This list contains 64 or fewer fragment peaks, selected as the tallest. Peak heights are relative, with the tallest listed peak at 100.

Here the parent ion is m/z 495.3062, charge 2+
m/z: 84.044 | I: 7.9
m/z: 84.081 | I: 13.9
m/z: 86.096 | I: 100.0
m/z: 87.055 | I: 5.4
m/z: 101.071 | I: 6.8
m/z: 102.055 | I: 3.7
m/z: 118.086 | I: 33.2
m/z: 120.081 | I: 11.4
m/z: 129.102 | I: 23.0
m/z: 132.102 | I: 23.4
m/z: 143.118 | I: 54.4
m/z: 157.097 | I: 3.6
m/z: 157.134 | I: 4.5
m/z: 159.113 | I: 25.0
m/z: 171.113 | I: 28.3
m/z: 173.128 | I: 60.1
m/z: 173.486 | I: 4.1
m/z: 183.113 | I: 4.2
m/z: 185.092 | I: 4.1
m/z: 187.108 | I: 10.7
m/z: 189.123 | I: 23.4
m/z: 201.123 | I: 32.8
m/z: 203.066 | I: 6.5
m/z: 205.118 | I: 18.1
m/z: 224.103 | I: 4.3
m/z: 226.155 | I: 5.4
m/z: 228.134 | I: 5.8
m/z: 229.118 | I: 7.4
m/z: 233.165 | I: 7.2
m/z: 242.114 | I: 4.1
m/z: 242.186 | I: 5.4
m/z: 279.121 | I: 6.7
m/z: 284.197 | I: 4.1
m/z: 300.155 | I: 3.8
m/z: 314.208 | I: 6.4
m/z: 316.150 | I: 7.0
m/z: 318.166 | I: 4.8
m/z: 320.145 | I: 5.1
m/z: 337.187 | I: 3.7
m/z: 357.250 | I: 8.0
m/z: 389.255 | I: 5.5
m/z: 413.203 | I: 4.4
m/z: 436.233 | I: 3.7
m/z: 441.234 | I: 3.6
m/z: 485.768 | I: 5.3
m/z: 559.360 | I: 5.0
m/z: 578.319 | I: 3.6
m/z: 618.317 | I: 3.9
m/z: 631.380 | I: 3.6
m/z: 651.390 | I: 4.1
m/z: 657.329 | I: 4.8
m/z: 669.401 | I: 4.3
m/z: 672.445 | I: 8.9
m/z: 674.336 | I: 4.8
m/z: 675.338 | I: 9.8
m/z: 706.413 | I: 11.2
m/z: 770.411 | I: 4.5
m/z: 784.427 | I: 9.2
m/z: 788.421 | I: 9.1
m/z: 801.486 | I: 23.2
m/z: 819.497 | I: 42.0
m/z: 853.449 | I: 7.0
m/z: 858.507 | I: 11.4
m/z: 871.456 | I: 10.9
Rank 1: AVLKFIEGI
Assignment confidence: firm
Also possible: none close
Modifications: none
Chemical formula: C48H80N10O12
Monoisotopic mass: 988.5957 Da
Precursor error: +2.1 ppm
Explained intensity: 49%
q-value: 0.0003
Protein: RNA cytidine acetyltransferase (NAT10, Q9H0A0)
Organism: Homo sapiens
Order not fixed by the main ion series: A1-V2
Marked peaks:
- 86.096: imm L/I
- 143.118: a2
- 819.497: y7
- 171.113: b2
- 132.102: y1
- 189.123: y2
- 801.486: b7
- 84.081: imm K-17
- 120.081: imm F
- 858.507: b8
- 706.413: y6
- 672.445: b6
- 84.044: imm E-18
- 389.255: internal LKF
- 242.186: internal LK
- 559.360: b5
- 318.166: y3
- 284.197: b3
- 300.155: y3-18
- 102.055: imm E
- 578.319: y5

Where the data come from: The sample analysed here came from Homo sapiens. Experimental condition: run type: fraction series; strain: SK-N-MC expressing HLA-A*02:01; material: cells; health: Ewing sarcoma; treatment: interferon gamma; dose: 100 IU/mL; time: 24 h; extract: HLA class I peptides (bb7.2 immunoprecipitation); fraction: 2. Take into account that no protease digestion was applied to these peptides. Spectra from Orbitrap Fusion, fragmentation method HCD.